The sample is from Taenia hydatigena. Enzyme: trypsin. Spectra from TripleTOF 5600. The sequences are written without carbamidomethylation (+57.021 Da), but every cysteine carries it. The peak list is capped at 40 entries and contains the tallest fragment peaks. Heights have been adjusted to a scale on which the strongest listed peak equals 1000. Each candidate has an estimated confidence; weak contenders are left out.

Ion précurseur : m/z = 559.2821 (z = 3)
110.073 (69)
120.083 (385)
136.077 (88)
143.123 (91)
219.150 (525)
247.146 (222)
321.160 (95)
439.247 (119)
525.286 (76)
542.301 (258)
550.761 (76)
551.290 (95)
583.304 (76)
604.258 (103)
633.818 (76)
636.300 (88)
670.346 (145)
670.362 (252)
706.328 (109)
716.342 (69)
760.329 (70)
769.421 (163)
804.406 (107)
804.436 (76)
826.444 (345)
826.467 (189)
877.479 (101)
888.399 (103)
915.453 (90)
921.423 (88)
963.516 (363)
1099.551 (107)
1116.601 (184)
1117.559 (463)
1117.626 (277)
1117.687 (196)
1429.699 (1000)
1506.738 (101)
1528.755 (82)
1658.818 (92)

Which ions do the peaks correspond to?
542.301 y5
670.362 y7
769.421 y8
826.444 y9
963.516 y10
583.304 y12^2
633.818 y13^2
1429.699 y14
1528.755 y15
247.146 b2
525.286 y5-17
219.150 a2
110.073 Imm-H
120.083 Imm-F
136.077 Imm-Y

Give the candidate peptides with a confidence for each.
FVYTAMHGVGAPAAQR
Confidence: 0.99
Next best: n/a